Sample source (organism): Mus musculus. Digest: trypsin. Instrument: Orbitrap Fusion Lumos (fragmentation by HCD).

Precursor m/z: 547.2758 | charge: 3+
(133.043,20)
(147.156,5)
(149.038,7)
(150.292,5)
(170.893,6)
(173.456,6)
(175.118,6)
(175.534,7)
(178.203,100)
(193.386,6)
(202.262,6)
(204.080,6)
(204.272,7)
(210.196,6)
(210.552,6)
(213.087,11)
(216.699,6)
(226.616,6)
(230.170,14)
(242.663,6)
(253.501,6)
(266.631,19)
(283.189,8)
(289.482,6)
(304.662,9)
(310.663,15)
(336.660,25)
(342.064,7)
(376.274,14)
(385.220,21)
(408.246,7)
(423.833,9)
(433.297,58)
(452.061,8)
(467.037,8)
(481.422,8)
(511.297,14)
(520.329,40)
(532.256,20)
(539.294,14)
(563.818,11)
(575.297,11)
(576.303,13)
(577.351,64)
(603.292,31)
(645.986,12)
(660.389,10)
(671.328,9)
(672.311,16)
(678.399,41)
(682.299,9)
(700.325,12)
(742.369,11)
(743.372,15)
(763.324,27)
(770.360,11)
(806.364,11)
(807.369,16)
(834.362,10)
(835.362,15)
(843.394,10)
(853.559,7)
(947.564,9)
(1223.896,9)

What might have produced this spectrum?
RDLM[Oxidation]AC[Carbamidomethyl]AQTGSGK[TMT6plex] (high)

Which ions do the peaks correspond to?
133.043	imm(C(cam))
230.170	tag ion
266.631	b4(2+)
376.274	y1
385.220	b3
433.297	y2
520.329	y3
532.256	b4
539.294	b5-CH4SO
575.297	a5
577.351	y4
603.292	b5
660.389	y5-H2O
678.399	y5
763.324	b6
770.360	b7-CH4SO
806.364	a7
834.362	b7

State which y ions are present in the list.
y1, y2, y3, y4 and y5.

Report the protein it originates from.
ATP-dependent RNA helicase DDX4 (Ddx4, Q61496), residues 299 to 311 (other genes whose proteins hold it: 3).